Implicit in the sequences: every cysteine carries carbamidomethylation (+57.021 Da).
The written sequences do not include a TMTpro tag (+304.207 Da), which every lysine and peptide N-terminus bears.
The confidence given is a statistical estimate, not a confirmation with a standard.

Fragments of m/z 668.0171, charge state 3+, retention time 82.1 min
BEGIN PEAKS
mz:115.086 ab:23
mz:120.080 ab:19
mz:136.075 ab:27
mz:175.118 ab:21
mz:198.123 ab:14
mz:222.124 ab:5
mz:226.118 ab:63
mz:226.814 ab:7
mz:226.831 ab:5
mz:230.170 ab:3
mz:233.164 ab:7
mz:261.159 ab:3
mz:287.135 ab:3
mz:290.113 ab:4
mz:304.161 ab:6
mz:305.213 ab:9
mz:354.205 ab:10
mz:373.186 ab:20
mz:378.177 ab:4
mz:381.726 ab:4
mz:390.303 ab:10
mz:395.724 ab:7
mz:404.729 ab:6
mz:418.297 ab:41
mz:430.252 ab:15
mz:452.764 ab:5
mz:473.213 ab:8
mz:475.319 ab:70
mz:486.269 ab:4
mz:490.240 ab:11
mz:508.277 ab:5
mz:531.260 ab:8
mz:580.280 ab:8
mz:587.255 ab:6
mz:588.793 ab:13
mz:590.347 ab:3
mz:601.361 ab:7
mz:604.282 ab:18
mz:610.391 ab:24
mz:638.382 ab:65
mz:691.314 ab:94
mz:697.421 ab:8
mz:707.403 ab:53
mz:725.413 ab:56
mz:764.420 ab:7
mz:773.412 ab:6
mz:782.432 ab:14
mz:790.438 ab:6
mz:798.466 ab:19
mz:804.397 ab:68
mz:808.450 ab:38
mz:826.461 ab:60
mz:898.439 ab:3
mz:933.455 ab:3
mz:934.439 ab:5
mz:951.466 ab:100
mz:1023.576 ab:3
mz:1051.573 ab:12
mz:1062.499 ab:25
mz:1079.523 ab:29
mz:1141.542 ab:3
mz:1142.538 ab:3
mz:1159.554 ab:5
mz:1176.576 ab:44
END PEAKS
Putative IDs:
  LGYSTPQFISNWER 99%
Calculated monoisotopic mass: 2001.0281 Da | Matched intensity: 88% | Bond coverage: 13 of 13 | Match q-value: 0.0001 | From protein: HTH cro/C1-type domain-containing protein (Bd2497, Q6MKA9) | Species: Bdellovibrio bacteriovorus | Measured neutral mass: 2001.029 Da
Fragment annotation:
ion	m/z
imm(F)	120.080
imm(Y)	136.075
y1	175.118
internal PQ-CO	198.123
internal PQ	226.118
internal FI-CO	233.164
internal FI	261.159
y2-NH3	287.135
y2	304.161
cleaved tag	305.213
internal PQF	373.186
a1	390.303
b1	418.297
y3-NH3	473.213
b2	475.319
internal PQFI	486.269
y3	490.240
y8-H2O²⁺	531.260
y9-NH3²⁺	580.280
y4-NH3	587.255
y9²⁺	588.793
y4	604.282
a3	610.391
b3	638.382
y5	691.314
a4	697.421
b4-H2O	707.403
b4	725.413
a5	798.466
y6	804.397
b5-H2O	808.450
b5	826.461
y7-H2O	933.455
y7-NH3	934.439
y7	951.466
a7	1023.576
b7	1051.573
y8-NH3	1062.499
y8	1079.523
y9-NH3	1159.554
y9	1176.576

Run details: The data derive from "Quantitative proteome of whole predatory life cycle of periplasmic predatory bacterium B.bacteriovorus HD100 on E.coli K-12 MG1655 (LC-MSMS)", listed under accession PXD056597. Sample from Bdellovibrio bacteriovorus HD100. Sample details: strain: HD100 and K-12 MG1655; material: cell pellet; genotype: wild type; medium: Ca/HEPES buffer. Proteins were proteolysed with trypsin. Analysis was carried out on Orbitrap Fusion Lumos.